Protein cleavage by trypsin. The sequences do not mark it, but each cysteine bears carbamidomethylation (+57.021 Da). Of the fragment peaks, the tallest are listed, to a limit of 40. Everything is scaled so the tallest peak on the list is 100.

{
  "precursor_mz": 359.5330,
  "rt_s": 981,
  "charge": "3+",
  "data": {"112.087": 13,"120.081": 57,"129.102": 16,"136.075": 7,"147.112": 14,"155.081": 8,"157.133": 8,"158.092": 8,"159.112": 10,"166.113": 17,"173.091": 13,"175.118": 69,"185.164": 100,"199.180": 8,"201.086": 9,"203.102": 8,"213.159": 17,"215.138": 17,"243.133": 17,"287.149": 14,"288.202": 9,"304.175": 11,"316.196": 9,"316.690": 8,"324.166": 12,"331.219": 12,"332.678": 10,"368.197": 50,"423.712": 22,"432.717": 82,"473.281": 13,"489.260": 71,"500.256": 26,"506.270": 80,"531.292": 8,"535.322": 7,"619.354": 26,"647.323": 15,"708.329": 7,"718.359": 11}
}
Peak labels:
112.087  imm(R-NH3)
120.081  imm(F)
158.092  y1-NH3
166.113  y2^2+
173.091  internal-EA-CO
175.118  y1
185.164  a2
201.086  internal-EA
213.159  b2
215.138  internal-LE-CO
243.133  internal-LE
324.166  y5-NH3^2+
331.219  y2
332.678  y5^2+
368.197  y6^2+
423.712  y7-H2O^2+
432.717  y7^2+
489.260  y8^2+
500.256  y4-NH3
647.323  y5-NH3
718.359  y6-NH3
Possible peptides:
#1 VLEAFGERR	secure
PTMs: none
Elemental formula: C47H77N15O14
Monoisotopic mass: 1075.5774 Da
Matched intensity: 71%
Measured neutral mass: 1075.577 Da
Stretches of unproven order: F5-E7